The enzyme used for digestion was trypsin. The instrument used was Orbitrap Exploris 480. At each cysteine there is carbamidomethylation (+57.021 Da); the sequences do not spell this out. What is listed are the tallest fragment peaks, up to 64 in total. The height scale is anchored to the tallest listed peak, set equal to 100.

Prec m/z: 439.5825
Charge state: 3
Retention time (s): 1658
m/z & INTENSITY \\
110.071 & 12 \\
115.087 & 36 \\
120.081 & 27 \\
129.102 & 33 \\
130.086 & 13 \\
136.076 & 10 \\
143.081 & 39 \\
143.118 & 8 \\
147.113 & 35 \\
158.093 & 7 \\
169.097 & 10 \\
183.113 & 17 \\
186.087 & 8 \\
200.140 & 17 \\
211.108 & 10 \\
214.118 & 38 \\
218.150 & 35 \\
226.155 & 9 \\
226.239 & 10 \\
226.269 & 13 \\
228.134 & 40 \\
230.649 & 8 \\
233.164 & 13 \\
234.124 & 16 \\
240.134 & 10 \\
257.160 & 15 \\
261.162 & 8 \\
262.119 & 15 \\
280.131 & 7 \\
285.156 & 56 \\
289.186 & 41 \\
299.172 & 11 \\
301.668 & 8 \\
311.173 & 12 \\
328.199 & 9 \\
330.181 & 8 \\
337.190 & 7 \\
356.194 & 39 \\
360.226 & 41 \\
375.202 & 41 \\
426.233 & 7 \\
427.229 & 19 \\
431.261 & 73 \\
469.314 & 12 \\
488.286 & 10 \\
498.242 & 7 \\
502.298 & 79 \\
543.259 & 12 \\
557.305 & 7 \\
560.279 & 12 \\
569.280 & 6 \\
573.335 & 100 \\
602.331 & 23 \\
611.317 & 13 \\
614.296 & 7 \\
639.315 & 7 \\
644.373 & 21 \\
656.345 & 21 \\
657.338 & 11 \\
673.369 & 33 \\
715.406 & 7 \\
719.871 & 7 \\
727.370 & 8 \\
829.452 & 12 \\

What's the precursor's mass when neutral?
Subtract 1.00728 from the m/z and multiply the result by 3: 1315.726 Da.

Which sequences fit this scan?
LNFLNAAAAAAAAK [confident]

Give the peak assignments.
y_7 573.335 | y_6 502.298 | y_5 431.261 | internal AAAA 285.156 | y_3 289.186 | y_4 360.226 | b_3 375.202 | b_2 228.134 | internal AA 143.081 | internal AAA 214.118 | internal AA-CO 115.087 | y_1 147.113 | y_2 218.150 | b_6 673.369 | y_1-H2O 129.102 | immonium F 120.081 | b_5 602.331 | b_6-NH3 656.345 | y_8 644.373 | a_2 200.140 | internal NF-CO 234.124 | internal NF 262.119 | internal FL-CO 233.164 | y_1-NH3 130.086 | y_10 829.452 | internal LNA 299.172 | b_4 488.286 | b_2-NH3 211.108 | internal FL 261.162 | internal NA 186.087 | internal NA-CO 158.093 | y_9 715.406

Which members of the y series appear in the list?
y1, y2, y3, y4, y5, y6, y7, y8, y9 and y10.

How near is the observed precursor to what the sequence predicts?
The calculated m/z equals 439.5822; accordingly, the error equals +0.6 ppm.

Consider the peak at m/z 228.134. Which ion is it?
Peak at m/z 228.134, assigned b_2: the first 2 residues (LN), charge 1+.